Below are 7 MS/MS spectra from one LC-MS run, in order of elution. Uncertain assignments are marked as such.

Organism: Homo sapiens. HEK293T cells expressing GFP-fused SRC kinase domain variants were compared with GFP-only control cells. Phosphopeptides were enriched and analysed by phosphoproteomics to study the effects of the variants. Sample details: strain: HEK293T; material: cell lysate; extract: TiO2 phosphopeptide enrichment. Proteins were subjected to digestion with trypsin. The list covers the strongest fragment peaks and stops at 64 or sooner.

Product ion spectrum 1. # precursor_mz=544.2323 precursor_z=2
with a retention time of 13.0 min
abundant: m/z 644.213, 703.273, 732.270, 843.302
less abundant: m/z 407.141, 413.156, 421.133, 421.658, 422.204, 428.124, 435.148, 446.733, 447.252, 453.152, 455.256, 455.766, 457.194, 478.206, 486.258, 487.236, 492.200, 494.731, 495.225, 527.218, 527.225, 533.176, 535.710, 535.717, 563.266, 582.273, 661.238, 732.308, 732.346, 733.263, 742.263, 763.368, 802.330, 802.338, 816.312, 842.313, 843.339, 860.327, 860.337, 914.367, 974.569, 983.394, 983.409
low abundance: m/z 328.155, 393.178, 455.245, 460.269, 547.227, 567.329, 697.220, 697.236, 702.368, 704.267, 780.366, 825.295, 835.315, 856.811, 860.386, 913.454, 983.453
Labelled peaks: 533.176 [y3] | 661.238 [y4] | 732.270 [y5] | 860.327 [y6] | 644.213 [y4-NH3] | 842.313 [y6-H2O] | 843.302 [y6-NH3] | 421.658 [y6-H2O++] | 478.206 [y7-H2O++] | 535.717 [precursor-NH3++]
Candidate sequences:
1. NLQAQY[Phospho]DR: 99%
Mods: phosphorylation on Y6; Chemical formula: C42H67N14O18P; Explained intensity: 38%; From protein: Vacuolar protein sorting-associated protein 33B (VPS33B, Q9H267); Protein positions: 307-314

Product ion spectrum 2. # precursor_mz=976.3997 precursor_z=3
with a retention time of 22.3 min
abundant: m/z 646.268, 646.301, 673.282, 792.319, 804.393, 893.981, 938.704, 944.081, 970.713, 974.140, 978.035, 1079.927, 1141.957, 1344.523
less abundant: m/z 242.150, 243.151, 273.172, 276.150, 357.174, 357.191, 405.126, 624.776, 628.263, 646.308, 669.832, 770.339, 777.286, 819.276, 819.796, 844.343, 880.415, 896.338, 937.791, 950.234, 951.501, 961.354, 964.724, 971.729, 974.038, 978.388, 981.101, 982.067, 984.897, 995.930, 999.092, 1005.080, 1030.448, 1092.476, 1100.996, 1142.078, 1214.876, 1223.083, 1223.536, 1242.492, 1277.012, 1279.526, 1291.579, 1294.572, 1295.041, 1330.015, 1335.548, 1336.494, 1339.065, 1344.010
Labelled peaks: 673.282 [y5] | 770.339 [y6] | 984.897 [y17++] | 1242.492 [y22++] | 938.704 [y25+++] | 242.150 [b2] | 357.174 [b3] | 646.268 [b6] | 995.930 [b19++] | 1092.476 [y20-H3PO4++] | 628.263 [b6-H2O] | 1279.526 [b24-H3PO4++] | 970.713 [precursor-NH3+++] | 405.126 [internal-DSSD]
Candidate sequences:
1. LQDSSDPDTGSEEEGSSRLS[Phospho]PPHS[Phospho]PR: 60%
2. LQDSSDPDTGSEEEGSS[Phospho]RLSPPHS[Phospho]PR: 10%
3. LQDSSDPDTGSEEEGS[Phospho]SRLSPPHS[Phospho]PR: 10%
4. LQDSSDPDTGS[Phospho]EEEGSSRLSPPHS[Phospho]PR: 5%
Positional isomers that this scan does not fully resolve.
From protein: Rho guanine nucleotide exchange factor 2 (ARHGEF2, Q92974); Protein positions: 937-962

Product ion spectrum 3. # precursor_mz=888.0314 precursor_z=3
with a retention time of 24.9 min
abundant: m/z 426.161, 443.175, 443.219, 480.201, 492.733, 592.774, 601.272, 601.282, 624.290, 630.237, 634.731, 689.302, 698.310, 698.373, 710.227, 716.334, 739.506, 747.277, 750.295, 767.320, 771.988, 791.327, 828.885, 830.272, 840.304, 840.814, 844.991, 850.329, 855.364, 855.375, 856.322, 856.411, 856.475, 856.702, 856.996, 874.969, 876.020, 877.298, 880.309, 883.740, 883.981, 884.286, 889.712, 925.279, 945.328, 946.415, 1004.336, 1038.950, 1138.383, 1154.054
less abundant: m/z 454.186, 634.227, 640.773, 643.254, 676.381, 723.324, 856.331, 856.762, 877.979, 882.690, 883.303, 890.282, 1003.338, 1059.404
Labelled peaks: 698.310 [y13++] | 480.201 [b3] | 634.227 [b9++] | 747.277 [b11++] | 840.304 [b13++] | 640.773 [y12-H2O++] | 689.302 [y13-H2O++] | 791.327 [b13-H3PO4++] | 855.364 [precursor-H3PO4+++] | 634.731 [b9++ M+1]
Candidate sequences:
1. YC[Carbamidomethyl]RPES[Phospho]QEHPEADPGSAAPY[Phospho]LK: 50%
2. YC[Carbamidomethyl]RPES[Phospho]QEHPEADPGS[Phospho]AAPYLK: 5%
Positional isomers that this scan does not fully resolve.

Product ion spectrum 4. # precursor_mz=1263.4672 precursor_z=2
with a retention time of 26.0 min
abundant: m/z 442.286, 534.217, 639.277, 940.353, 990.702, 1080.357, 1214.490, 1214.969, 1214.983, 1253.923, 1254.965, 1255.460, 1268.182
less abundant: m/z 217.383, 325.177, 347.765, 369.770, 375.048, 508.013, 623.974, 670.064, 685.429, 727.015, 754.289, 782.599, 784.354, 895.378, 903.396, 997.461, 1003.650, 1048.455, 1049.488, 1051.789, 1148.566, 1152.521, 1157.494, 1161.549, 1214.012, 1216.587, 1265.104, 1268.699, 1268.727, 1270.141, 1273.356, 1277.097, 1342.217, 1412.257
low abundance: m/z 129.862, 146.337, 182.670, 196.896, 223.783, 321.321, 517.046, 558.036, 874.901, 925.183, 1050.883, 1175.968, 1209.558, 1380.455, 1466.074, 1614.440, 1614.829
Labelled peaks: 639.277 [y5] | 754.289 [y6] | 940.353 [y8] | 1255.460 [b9] | 1157.494 [b9-H3PO4] | 1214.490 [precursor-H3PO4++] | 1254.965 [precursor-NH3++] | 1214.983 [precursor-H3PO4++ M+1]
Candidate sequences:
1. KVVDY[Phospho]S[Phospho]QFQESDDADEDYGR: 30%
2. KVVDY[Phospho]SQFQES[Phospho]DDADEDYGR: 30%
Positional isomers that this scan does not fully resolve.

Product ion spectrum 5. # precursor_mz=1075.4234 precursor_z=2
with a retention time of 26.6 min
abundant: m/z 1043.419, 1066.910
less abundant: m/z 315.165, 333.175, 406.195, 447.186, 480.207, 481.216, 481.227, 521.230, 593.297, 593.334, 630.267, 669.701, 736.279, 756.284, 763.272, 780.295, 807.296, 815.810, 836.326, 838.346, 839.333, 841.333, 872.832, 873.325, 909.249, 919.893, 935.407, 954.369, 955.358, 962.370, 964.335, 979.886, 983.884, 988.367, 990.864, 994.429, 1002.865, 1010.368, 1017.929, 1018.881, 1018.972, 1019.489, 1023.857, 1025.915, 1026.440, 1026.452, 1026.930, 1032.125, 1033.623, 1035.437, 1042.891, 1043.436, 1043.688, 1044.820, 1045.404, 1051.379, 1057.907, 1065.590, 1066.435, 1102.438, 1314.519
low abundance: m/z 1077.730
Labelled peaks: 333.175 [y3] | 480.207 [y4] | 593.297 [y5] | 836.326 [y6] | 935.407 [y7] | 815.810 [y12++] | 872.832 [y13++] | 954.369 [y14++] | 1018.881 [y15++] | 406.195 [b3] | 763.272 [b5] | 964.335 [b7] | 1314.519 [b10] | 315.165 [y3-H2O] | 807.296 [y12-NH3++] | 1010.368 [y15-NH3++] | 1026.440 [precursor-H3PO4++] | 1043.419 [precursor-CH4SO++] | 1066.435 [precursor-H2O++] | 1066.910 [precursor-NH3++]
Candidate sequences:
1. LEYNY[Phospho]NSHNVY[Phospho]IM[Oxidation]ADK: 95%
Mods: phosphorylation on Y5, phosphorylation on Y11 and oxidation on M13; Chemical formula: C88H130N22O35P2S; Explained intensity: 43%; From protein: Green fluorescent protein (GFP, P42212); Protein positions: 141-156

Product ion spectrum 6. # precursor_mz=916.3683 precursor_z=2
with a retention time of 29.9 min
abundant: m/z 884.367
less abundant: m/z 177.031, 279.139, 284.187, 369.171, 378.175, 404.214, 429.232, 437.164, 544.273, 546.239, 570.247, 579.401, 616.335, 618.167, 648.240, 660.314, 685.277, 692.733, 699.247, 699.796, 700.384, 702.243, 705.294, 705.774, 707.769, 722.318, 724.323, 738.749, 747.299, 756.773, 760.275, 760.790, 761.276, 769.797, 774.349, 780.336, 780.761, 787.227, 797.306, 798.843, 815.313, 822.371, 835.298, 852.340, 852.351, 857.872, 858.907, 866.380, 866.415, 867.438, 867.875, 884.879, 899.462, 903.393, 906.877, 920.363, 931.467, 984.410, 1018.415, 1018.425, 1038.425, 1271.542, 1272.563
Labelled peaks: 546.239 [y3] | 774.349 [y5] | 903.393 [y6] | 1018.425 [y7] | 852.340 [y12++] | 570.247 [b5] | 685.277 [b6] | 769.797 [y11-H2O++] | 884.367 [precursor-CH4SO++]
Candidate sequences:
1. GAFFM[Oxidation]DEDEEVY[Phospho]KR: 90%
Mods: oxidation on M5 and phosphorylation on Y12; Chemical formula: C77H111N18O30PS; Explained intensity: 20%; From protein: Microfibrillar-associated protein 1 (MFAP1, P55081); Protein positions: 345-358

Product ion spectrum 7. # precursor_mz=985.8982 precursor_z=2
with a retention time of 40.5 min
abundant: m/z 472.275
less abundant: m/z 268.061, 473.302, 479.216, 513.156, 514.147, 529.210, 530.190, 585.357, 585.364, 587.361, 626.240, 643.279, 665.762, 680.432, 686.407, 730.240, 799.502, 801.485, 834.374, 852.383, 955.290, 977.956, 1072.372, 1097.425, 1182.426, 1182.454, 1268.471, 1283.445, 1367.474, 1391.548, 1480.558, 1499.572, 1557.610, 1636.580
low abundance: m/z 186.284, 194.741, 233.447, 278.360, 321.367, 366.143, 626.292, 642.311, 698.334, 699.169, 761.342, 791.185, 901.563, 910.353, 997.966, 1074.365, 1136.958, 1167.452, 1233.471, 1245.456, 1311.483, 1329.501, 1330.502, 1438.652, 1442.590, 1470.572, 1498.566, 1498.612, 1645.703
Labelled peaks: 852.383 [y7] | 1182.426 [y9] | 1329.501 [y10] | 1442.590 [y11] | 1557.610 [y12] | 1636.580 [b12] | 834.374 [y7-H2O] | 1311.483 [y10-H2O] | 1330.502 [y10 M+1]
Candidate sequences:
1. YYSDLFSY[Phospho]C[Carbamidomethyl]DIESTK: 85%
Mods: phosphorylation on Y8 and carbamidomethylation on C9; Chemical formula: C85H120N17O33PS; Explained intensity: 13%; From protein: RalBP1-associated Eps domain-containing protein 1 (REPS1, Q96D71); Protein positions: 13-27